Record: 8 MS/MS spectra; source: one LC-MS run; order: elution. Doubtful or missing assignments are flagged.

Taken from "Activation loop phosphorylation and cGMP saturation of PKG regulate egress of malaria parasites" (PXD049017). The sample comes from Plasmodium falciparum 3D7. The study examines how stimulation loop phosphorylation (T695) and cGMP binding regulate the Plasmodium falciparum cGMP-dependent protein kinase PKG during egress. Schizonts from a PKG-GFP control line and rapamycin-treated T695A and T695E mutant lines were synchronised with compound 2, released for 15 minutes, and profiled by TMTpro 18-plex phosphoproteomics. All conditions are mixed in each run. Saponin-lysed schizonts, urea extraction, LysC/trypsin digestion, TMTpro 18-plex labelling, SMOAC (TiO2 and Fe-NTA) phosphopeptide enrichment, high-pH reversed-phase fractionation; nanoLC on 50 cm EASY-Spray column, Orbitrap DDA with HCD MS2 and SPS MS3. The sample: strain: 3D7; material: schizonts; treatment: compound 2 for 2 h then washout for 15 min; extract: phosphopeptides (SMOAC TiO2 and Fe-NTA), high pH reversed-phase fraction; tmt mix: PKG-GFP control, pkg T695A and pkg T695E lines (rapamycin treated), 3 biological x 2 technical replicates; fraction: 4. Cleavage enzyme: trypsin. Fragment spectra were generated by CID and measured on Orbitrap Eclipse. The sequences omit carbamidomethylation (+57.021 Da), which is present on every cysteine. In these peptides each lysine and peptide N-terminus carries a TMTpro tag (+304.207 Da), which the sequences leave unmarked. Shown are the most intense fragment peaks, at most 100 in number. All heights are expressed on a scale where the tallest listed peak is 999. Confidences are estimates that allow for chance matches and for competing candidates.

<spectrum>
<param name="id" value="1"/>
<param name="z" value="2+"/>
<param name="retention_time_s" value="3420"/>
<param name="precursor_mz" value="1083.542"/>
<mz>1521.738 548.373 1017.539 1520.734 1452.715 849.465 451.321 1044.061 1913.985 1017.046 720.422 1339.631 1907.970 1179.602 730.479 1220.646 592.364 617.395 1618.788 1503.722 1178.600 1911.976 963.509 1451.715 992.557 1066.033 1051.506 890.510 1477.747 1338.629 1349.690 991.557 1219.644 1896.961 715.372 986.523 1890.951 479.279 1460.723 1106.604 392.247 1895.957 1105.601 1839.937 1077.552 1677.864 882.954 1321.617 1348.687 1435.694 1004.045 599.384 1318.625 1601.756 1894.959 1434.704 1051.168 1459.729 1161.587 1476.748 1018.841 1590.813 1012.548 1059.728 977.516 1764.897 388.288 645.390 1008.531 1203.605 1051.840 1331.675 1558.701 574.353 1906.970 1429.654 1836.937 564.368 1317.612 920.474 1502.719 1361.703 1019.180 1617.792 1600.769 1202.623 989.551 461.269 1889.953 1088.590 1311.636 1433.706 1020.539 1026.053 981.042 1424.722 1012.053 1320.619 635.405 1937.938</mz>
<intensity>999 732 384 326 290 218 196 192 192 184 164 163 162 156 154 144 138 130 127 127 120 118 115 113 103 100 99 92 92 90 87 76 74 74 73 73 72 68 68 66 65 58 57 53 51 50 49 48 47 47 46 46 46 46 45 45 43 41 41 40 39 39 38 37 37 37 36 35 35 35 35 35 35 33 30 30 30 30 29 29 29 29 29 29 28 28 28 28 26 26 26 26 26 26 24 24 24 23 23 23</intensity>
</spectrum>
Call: SSIQENNTCIS(ph)PK
Chance of being right: 99%
From protein: Asparagine-rich antigen Pfa35-2 (PF3D7_0105700, Q8I284) | Location: 573-585 | Taxon: Plasmodium falciparum
Explained peaks:
* 392.247 = b1
* 451.321 = y1
* 461.269 = b2-H2O
* 479.279 = b2
* 548.373 = y2
* 564.368 = a3
* 574.353 = b3-H2O
* 592.364 = b3
* 617.395 = y3-H3PO4
* 715.372 = y3
* 720.422 = b4
* 730.479 = y4-H3PO4
* 849.465 = b5
* 890.510 = y5-H3PO4
* 963.509 = b6
* 991.557 = y6-H3PO4
* 1077.552 = b7
* 1105.601 = y7-H3PO4
* 1106.604 = y7-H3PO4 13C
* 1178.600 = b8
* 1179.602 = b8 13C
* 1219.644 = y8-H3PO4
* 1317.612 = y8
* 1318.625 = y8 13C
* 1320.619 = b9-H2O
* 1338.629 = b9
* 1348.687 = y9-H3PO4
* 1433.706 = b10-H2O
* 1451.715 = b10
* 1476.748 = y10-H3PO4
* 1520.734 = b11-H3PO4
* 1617.792 = b12-H3PO4

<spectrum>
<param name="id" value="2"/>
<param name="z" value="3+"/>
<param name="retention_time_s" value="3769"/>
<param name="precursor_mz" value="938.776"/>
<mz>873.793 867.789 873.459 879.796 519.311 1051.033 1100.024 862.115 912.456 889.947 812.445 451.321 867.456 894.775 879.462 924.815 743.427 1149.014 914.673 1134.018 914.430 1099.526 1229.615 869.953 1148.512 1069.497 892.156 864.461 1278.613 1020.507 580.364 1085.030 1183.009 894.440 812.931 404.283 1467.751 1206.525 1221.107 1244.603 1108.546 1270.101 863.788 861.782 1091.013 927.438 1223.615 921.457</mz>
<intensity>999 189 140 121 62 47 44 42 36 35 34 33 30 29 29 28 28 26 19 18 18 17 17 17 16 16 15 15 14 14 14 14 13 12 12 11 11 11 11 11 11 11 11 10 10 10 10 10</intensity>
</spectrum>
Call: VDHNNNNLLERNS(ph)S(ph)YEK
Chance of being right: 85%
From protein: Uncharacterized protein (PF3D7_0924500, C0H557) | Location: 604-620 | Taxon: Plasmodium falciparum
Explained peaks:
* 404.283 = b1
* 451.321 = y1
* 519.311 = b2
* 580.364 = y2
* 743.427 = y3
* 1099.526 = y15-H3PO4²⁺
* 1148.512 = y15²⁺
* 1149.014 = y15²⁺ 13C
* 1467.751 = b10

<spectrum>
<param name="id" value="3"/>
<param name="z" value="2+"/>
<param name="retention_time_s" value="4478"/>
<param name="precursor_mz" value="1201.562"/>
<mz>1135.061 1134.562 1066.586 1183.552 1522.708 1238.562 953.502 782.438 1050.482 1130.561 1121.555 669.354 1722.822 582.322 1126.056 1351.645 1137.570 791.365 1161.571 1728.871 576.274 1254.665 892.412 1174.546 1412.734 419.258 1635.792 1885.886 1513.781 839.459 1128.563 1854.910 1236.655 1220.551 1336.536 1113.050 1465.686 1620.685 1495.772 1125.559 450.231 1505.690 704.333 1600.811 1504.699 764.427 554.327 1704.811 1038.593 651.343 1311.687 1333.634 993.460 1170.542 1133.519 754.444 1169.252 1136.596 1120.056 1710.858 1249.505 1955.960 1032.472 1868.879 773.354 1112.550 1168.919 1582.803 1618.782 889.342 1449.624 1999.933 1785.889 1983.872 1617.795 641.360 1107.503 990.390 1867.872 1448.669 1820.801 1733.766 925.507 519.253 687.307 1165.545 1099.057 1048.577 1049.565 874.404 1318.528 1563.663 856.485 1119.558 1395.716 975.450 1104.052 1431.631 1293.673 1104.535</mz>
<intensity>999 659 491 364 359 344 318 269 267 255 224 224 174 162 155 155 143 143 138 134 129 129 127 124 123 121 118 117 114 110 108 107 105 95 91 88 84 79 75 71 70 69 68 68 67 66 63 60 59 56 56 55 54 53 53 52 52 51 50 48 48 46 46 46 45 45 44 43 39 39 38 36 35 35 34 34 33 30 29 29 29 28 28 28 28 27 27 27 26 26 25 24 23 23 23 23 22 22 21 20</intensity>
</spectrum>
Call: NYSLGNLSTGTTSQGS(ph)TSSR
Chance of being right: 90%
From protein: Uncharacterized protein (PF3D7_0702500, Q8IC42) | Location: 189-208 | Taxon: Plasmodium falciparum
Explained peaks:
* 419.258 = b1
* 450.231 = y4
* 519.253 = y5-H3PO4
* 554.327 = a2
* 576.274 = y6-H3PO4
* 582.322 = b2
* 641.360 = a3
* 651.343 = b3-H2O
* 669.354 = b3
* 704.333 = y7-H3PO4
* 754.444 = a4
* 764.427 = b4-H2O
* 782.438 = b4
* 791.365 = y8-H3PO4
* 839.459 = b5
* 889.342 = y8
* 892.412 = y9-H3PO4
* 925.507 = a6
* 953.502 = b6
* 990.390 = y9
* 993.460 = y10-H3PO4
* 1038.593 = a7
* 1048.577 = b7-H2O
* 1049.565 = b7-NH3
* 1050.482 = y11-H3PO4
* 1066.586 = b7
* 1136.596 = b8-NH3
* 1236.655 = b9-H2O
* 1238.562 = y13-H3PO4
* 1249.505 = y12
* 1254.665 = b9
* 1293.673 = b10-H2O
* 1311.687 = b10
* 1318.528 = y13-H2O
* 1336.536 = y13
* 1351.645 = y14-H3PO4
* 1395.716 = b11-NH3
* 1412.734 = b11
* 1449.624 = y14
* 1465.686 = y15-H3PO4
* 1495.772 = b12-H2O
* 1513.781 = b12
* 1522.708 = y16-H3PO4
* 1563.663 = y15
* 1582.803 = b13-H2O
* 1600.811 = b13
* 1620.685 = y16
* 1635.792 = y17-H3PO4
* 1710.858 = b14-H2O
* 1722.822 = y18-H3PO4
* 1728.871 = b14
* 1733.766 = y17
* 1785.889 = b15
* 1820.801 = y18
* 1854.910 = b16-H3PO4
* 1885.886 = y19-H3PO4
* 1955.960 = b17-H3PO4
* 1983.872 = y19

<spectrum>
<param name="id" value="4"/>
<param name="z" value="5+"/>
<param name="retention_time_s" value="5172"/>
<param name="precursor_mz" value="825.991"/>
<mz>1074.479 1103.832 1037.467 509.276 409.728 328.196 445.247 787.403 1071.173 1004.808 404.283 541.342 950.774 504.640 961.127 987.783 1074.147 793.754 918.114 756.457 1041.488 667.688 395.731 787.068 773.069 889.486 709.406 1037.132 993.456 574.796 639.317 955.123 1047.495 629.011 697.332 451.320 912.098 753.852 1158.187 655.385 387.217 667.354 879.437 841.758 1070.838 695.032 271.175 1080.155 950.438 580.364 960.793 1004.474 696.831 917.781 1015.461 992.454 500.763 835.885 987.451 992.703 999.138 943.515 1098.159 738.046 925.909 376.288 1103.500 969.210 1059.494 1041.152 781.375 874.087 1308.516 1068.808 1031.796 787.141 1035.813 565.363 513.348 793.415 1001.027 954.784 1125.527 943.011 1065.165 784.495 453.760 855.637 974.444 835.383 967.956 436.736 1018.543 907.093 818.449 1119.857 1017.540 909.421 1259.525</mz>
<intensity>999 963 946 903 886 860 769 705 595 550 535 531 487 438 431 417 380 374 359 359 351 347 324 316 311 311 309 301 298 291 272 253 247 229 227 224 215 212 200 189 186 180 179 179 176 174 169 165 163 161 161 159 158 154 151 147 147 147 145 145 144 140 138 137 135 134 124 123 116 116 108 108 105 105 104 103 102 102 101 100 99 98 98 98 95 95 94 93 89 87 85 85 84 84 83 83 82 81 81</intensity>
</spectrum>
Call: VHNYAQMEDNYFET(ph)DEEDKRVDEEK
Chance of being right: 50%
Competing matches: VHNYAQMEDNY(ph)FETDEEDKRVDEEK (50%)
Positional isomers that this scan does not fully resolve.
From protein: Chromodomain-helicase-DNA-binding protein 1 homolog, putative (PF3D7_1023900, Q8IJG6) | Location: 928-952 | Taxon: Plasmodium falciparum
Explained peaks (best match):
* 271.175 = b2²⁺
* 328.196 = b3²⁺
* 376.288 = a1
* 404.283 = b1
* 409.728 = b4²⁺
* 436.736 = b5-NH3²⁺
* 445.247 = b5²⁺
* 451.320 = y1
* 500.763 = b6-NH3²⁺
* 504.640 = y7³⁺
* 509.276 = b6²⁺
* 513.348 = a2
* 541.342 = b2
* 574.796 = b7²⁺
* 580.364 = y2
* 629.011 = y10³⁺
* 639.317 = b8²⁺
* 655.385 = b3
* 667.354 = y11³⁺
* 667.688 = y11³⁺ 13C
* 696.831 = b9²⁺
* 697.332 = b9²⁺ 13C
* 709.406 = y3
* 753.852 = b10²⁺
* 756.457 = y7²⁺
* 818.449 = b4
* 835.383 = b11²⁺
* 835.885 = b11²⁺ 13C
* 874.087 = y15³⁺
* 889.486 = b5
* 912.098 = y16³⁺
* 943.011 = y10²⁺
* 943.515 = y10²⁺ 13C
* 950.438 = y17³⁺
* 950.774 = y17³⁺ 13C
* 993.456 = y18³⁺
* 1017.540 = b6
* 1018.543 = b6 13C
* 1037.132 = y19³⁺
* 1037.467 = y19³⁺ 13C
* 1103.500 = y21³⁺

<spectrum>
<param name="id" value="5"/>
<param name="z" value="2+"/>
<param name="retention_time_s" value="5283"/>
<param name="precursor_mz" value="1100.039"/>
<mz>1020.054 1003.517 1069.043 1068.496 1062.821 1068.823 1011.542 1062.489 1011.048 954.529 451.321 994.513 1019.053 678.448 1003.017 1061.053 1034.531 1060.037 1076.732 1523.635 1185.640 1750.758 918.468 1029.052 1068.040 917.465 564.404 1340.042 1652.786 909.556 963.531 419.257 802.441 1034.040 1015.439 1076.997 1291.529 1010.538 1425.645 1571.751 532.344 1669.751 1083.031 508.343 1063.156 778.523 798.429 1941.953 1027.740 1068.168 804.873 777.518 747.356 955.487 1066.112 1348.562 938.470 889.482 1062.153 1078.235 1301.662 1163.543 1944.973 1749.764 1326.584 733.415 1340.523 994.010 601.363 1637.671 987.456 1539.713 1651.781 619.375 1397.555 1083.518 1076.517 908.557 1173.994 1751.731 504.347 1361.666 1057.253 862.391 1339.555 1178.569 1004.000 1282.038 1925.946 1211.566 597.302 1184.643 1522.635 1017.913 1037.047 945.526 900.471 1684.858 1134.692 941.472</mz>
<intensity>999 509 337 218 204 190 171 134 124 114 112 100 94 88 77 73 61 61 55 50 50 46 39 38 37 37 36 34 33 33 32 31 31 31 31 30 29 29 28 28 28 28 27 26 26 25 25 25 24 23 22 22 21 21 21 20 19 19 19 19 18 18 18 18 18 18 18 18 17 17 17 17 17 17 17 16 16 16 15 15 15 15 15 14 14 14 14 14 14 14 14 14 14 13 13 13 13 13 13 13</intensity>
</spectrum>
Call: NISNS(ph)DM(ox)EMVNLK
Chance of being right: 90%
From protein: Protein CINCH (PF3D7_0407800, Q9U0K8) | Location: 1873-1885 | Taxon: Plasmodium falciparum
Explained peaks:
* 419.257 = b1
* 451.321 = y1
* 504.347 = a2
* 532.344 = b2
* 564.404 = y2
* 601.363 = b3-H2O
* 619.375 = b3
* 678.448 = y3
* 733.415 = b4
* 777.518 = y4
* 802.441 = b5-H3PO4
* 908.557 = y5
* 917.465 = b6-H3PO4
* 918.468 = b6-H3PO4 13C
* 1015.439 = b6
* 1068.040 = p-CH4SO²⁺
* 1184.643 = y7
* 1291.529 = b8

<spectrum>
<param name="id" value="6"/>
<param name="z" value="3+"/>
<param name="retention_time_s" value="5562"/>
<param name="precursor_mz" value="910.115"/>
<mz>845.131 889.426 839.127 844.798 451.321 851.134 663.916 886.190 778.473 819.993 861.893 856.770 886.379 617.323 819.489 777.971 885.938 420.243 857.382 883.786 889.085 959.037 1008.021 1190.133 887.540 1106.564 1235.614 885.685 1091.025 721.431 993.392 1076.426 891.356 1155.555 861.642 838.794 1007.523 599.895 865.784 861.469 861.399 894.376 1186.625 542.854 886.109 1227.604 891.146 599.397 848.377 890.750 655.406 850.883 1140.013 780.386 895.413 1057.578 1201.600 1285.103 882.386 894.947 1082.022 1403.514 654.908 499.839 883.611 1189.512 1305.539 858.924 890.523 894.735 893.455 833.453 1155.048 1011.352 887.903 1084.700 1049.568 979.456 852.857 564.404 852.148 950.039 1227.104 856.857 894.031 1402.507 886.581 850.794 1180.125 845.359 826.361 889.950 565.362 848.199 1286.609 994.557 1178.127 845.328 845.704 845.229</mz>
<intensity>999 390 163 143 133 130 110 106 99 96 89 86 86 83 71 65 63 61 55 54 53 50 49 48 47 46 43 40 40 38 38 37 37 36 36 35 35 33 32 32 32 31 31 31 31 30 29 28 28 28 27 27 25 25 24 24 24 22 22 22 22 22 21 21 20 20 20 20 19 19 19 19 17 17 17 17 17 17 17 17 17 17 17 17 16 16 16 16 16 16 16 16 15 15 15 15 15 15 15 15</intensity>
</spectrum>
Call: DNT(ph)YDT(ph)LDELSNKK
Chance of being right: 99%
From protein: RAVE complex protein Rav1 C-terminal domain-containing protein (PF3D7_0804500, A0A143ZZV5) | Location: 2486-2499 | Taxon: Plasmodium falciparum
Explained peaks:
* 420.243 = b1
* 451.321 = y1
* 542.854 = y4²⁺
* 599.397 = y5²⁺
* 599.895 = y5²⁺ 13C
* 617.323 = b3-H3PO4
* 654.908 = y6-H2O²⁺
* 655.406 = y6-NH3²⁺
* 663.916 = y6²⁺
* 721.431 = y7²⁺
* 777.971 = y8²⁺
* 778.473 = y8²⁺ 13C
* 780.386 = b4-H3PO4
* 819.489 = y9-H3PO4²⁺
* 819.993 = y9-H3PO4²⁺ 13C
* 895.413 = b5-H3PO4
* 993.392 = b5
* 1007.523 = y11²⁺
* 1008.021 = y11²⁺ 13C
* 1076.426 = b6-H3PO4
* 1084.700 = y4
* 1155.048 = y13²⁺
* 1155.555 = y13²⁺ 13C
* 1189.512 = b7-H3PO4
* 1402.507 = b8
* 1403.514 = b8 13C

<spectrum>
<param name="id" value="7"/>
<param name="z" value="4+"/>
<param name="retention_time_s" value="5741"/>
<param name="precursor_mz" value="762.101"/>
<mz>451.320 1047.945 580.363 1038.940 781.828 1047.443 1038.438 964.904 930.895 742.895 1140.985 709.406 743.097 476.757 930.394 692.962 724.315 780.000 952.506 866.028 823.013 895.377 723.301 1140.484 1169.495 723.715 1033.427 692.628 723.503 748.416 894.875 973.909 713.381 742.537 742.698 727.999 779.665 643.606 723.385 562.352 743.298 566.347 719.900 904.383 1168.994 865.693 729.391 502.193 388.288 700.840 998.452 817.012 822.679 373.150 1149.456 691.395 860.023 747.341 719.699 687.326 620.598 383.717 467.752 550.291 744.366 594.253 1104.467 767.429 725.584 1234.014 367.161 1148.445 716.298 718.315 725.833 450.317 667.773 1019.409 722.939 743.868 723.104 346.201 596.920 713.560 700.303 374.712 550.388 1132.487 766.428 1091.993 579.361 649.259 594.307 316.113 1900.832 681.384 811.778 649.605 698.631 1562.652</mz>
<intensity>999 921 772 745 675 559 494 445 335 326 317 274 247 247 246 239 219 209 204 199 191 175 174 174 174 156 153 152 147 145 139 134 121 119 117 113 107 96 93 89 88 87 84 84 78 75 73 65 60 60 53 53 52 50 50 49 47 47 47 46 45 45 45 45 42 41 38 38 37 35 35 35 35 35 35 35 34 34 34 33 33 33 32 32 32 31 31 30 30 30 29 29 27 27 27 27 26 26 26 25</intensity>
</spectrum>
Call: SNS(ph)RNDEM(ox)LDPEASFWGEEK
Chance of being right: 80%
Competing matches: S(ph)NSRNDEM(ox)LDPEASFWGEEK (20%)
Positional isomers that this scan does not fully resolve.
From protein: Apical membrane antigen 1 (PF3D7_1133400, Q7KQK5) | Location: 588-607 | Taxon: Plasmodium falciparum
Explained peaks (best match):
* 316.113 = internal GEE
* 346.201 = y3-H2O²⁺
* 373.150 = internal WGE
* 374.712 = y4-H2O²⁺
* 383.717 = y4²⁺
* 451.320 = y1
* 467.752 = y5-H2O²⁺
* 476.757 = y5²⁺
* 502.193 = internal WGEE
* 550.291 = y6²⁺
* 562.352 = y2-H2O
* 580.363 = y2
* 594.253 = b7²⁺
* 667.773 = b8²⁺
* 691.395 = y3-H2O
* 709.406 = y3
* 718.315 = internal PEASFW
* 724.315 = b9²⁺
* 748.416 = y4-H2O
* 766.428 = y4
* 781.828 = b10²⁺
* 894.875 = b12²⁺
* 895.377 = b12²⁺ 13C
* 930.394 = b13²⁺
* 930.895 = b13²⁺ 13C
* 952.506 = y5
* 964.904 = b14-H2O²⁺
* 973.909 = b14²⁺
* 998.452 = b15-H3PO4²⁺
* 1038.438 = b15-H2O²⁺
* 1038.940 = b15-NH3²⁺
* 1047.443 = b15²⁺
* 1047.945 = b15²⁺ 13C
* 1140.484 = b16²⁺
* 1140.985 = b16²⁺ 13C
* 1168.994 = b17²⁺
* 1169.495 = b7-H2O
* 1562.652 = b10

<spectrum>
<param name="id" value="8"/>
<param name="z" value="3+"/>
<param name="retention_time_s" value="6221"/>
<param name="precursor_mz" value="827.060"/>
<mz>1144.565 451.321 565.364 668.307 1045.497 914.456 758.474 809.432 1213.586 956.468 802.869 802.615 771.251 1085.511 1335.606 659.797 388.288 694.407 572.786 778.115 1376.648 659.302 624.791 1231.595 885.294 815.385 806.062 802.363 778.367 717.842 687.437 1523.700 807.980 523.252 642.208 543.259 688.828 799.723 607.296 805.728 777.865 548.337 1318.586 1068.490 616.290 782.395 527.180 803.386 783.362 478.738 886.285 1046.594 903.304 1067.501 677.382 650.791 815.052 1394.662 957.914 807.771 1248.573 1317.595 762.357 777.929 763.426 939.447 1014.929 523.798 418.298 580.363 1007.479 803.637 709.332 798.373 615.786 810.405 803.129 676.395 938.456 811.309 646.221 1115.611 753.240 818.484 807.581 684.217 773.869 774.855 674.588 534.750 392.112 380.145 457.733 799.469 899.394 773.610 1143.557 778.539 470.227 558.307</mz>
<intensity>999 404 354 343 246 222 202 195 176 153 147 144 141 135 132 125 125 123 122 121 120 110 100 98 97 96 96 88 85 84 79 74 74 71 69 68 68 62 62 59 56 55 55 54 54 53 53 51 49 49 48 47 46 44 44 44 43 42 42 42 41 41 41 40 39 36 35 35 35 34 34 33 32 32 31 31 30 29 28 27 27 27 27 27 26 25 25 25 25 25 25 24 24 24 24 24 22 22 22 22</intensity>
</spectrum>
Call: ISS(ph)IEMVSYEM(ox)DENK
Chance of being right: 60%
Competing matches: IS(ph)SIEMVSYEM(ox)DENK (40%)
Positional isomers that this scan does not fully resolve.
From protein: glutamate--cysteine ligase (PF3D7_0918900, Q8I2W4) | Location: 222-236 | Taxon: Plasmodium falciparum
Explained peaks (best match):
* 380.145 = internal SYE
* 392.112 = internal EM(ox)D
* 418.298 = b1
* 451.321 = y1
* 470.227 = y5-NH3²⁺
* 478.738 = y5²⁺
* 527.180 = internal SYEM(ox)
* 534.750 = y6-NH3²⁺
* 543.259 = y6²⁺
* 548.337 = y2-NH3
* 565.364 = y2
* 615.786 = y7-H2O²⁺
* 624.791 = y7²⁺
* 659.302 = y8-H2O²⁺
* 659.797 = y8-NH3²⁺
* 668.307 = y8²⁺
* 676.395 = y3-H2O
* 677.382 = y3-NH3
* 687.437 = b4-H3PO4
* 694.407 = y3
* 709.332 = y9-NH3²⁺
* 717.842 = y9²⁺
* 774.855 = y10-NH3²⁺
* 783.362 = y10²⁺
* 805.728 = p-CH4SO³⁺
* 806.062 = p-CH4SO³⁺ 13C
* 809.432 = y4
* 914.456 = b5
* 938.456 = y5-H2O
* 939.447 = y5-NH3
* 956.468 = y5
* 1045.497 = b6
* 1046.594 = b7-H3PO4
* 1067.501 = y6-H2O
* 1068.490 = y6-NH3
* 1085.511 = y6
* 1144.565 = b7
* 1213.586 = b8-H2O
* 1231.595 = b8
* 1248.573 = y7
* 1317.595 = y8-H2O
* 1318.586 = y8-NH3
* 1335.606 = y8
* 1376.648 = b9-H2O
* 1394.662 = b9
* 1523.700 = b10